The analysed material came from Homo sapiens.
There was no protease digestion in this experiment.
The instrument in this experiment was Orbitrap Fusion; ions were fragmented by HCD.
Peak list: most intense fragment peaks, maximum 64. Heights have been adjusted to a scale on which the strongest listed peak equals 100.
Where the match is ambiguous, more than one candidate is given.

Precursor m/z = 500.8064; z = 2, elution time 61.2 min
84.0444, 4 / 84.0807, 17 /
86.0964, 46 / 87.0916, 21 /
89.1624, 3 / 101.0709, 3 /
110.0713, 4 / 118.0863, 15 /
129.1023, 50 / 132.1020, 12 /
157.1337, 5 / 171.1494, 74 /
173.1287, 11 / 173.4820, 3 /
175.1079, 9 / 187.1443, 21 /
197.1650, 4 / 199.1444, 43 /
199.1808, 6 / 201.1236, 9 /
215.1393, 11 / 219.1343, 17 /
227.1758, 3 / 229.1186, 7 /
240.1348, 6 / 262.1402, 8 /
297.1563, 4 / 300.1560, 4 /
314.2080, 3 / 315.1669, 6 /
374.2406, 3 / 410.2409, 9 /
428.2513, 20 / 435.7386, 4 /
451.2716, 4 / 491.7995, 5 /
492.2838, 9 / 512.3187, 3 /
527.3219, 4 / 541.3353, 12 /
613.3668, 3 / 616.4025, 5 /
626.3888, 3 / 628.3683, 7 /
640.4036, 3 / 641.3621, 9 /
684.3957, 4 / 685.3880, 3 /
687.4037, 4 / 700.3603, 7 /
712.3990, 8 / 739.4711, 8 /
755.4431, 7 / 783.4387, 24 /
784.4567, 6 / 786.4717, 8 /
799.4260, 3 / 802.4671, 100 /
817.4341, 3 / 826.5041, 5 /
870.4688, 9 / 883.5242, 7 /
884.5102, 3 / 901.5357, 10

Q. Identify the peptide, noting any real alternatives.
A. VVGEKILSGV - firm

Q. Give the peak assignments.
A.
118.09  y1 +V
175.11  y2 +G
262.14  y3 +S
616.40  y6 +KIL
802.47  y8 +GE
901.54  y9 +V
451.27  y9 2+
199.14  b2 +VV
626.39  b6
739.47  b7 +L
826.50  b8 +S
883.52  b9 +G
784.46  y8-H2O
884.51  y9-NH3
171.15  a2
491.80  precursor-H2O 2+
173.13  internal LS-CO
199.18  internal IL-CO
201.12  internal LS
227.18  internal IL
297.16  internal GEK-H2O
314.21  internal ILS
315.17  internal GEK
428.25  internal GEKI
84.04  Imm-E-H2O
84.08  Imm-K-NH3
86.10  Imm-L/I
Further peaks fit a co-eluting peptide: RLLEEAASL, charge 2, m/z 501.29; its peaks: y1 132.10, y2 219.13, b4 512.32, b5 641.36, b6 712.40, b7 783.44, b8 870.47